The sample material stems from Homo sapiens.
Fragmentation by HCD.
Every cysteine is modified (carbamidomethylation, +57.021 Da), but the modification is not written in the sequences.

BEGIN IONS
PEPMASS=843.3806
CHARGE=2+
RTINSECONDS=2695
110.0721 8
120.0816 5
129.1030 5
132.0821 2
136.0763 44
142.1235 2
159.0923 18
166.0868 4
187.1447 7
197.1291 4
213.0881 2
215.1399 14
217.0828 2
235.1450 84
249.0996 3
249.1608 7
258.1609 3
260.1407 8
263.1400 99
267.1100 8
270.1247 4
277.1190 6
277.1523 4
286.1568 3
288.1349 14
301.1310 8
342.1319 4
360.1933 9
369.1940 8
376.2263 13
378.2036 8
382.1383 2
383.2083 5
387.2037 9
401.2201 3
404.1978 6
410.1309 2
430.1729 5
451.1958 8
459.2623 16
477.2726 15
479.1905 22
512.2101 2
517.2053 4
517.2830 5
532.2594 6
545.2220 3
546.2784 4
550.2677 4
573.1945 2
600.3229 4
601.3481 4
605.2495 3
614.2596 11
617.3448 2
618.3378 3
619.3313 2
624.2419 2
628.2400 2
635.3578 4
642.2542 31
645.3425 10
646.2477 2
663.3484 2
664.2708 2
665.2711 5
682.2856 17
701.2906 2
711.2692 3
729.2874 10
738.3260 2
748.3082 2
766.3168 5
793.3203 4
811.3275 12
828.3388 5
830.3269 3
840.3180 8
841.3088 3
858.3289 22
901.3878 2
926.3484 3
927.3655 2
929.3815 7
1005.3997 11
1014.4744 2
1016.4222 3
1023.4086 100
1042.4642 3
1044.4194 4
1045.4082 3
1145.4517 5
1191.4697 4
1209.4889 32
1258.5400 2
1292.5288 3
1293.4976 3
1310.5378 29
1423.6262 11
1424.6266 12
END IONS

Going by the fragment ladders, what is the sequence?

The precursor is at m/z 843.3806, its charge is 2+, and its neutral mass is 1684.747 Da.

y-ion series, C-terminus onward, starting at 19.018 (water plus a proton):
y1 166.0868: +147.0690 = F
y? 545.2220: +379.1352 = an unassigned stretch
y? 682.2856: +137.0636 = H
y? 811.3275: +129.0419 = E
y? 926.3484: +115.0209 = D
y? 1023.4086: +97.0602 = P
y? 1209.4889: +186.0803 = W
y? 1310.5378: +101.0489 = T
y? 1423.6262: +113.0884 = L/I
Delta mass, final y ion to intact peptide (MH+): 262.13 = a gap (could be V + Y, in either order)

b series, read from the N-terminus, beginning at a proton (1.007):
b2 263.1400: +262.1327 = a gap (could be V + Y, in either order)
b3 376.2263: +113.0863 = L/I
b4 477.2726: +101.0463 = T
b5 663.3484: +186.0758 = W

So far the sequence reads <gap 262.1327>LTWPDEH<gap 379.1352>F, with masses in place of the unread parts. L is written for L/I.

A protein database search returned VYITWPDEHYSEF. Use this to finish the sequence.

262.1327 Da is VY, whose residues add up to 262.132.
379.1352 Da is YSE, whose residues add up to 379.138.
Calculated mass 1684.741 Da; observed 1684.747 Da.

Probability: 99%
Labelled peaks: H immonium (110.07), F immonium (120.08), Y immonium (136.08), W immonium (159.09), y1 (166.09), internal IT-CO (187.14), internal IT-H2O (197.13), internal PD (213.09), internal IT (215.14), internal SE (217.08), a2 (235.15), internal EH-H2O (249.10), internal TW-CO (260.14), b2 (263.14), internal EH (267.11), internal TW-H2O (270.12), y2-H2O (277.12), internal TW (288.13), internal HY (301.13), internal PDE (342.13), internal YIT-H2O (360.19), b3 (376.23), internal YIT (378.20), internal DEH (382.14), internal ITW-H2O (383.21), internal ITW (401.22), internal EHY (430.17), b4-H2O (459.26), b4 (477.27), internal PDEH (479.19), y8^2+ (512.21), internal EHYS (517.21), y4 (545.22), y9^2+ (605.25), a5 (635.36), internal PDEHY (642.25), b5-H2O (645.34), b5 (663.35), y5-H2O (664.27), y5 (682.29), internal PDEHYS (729.29), y6-H2O (793.32), y6 (811.33), y7 (926.35), y8-H2O (1005.40), y8 (1023.41), y9-H2O (1191.47), y9 (1209.49), y10-H2O (1292.53), y10 (1310.54), y11 (1423.63), y11 isotope (1424.63)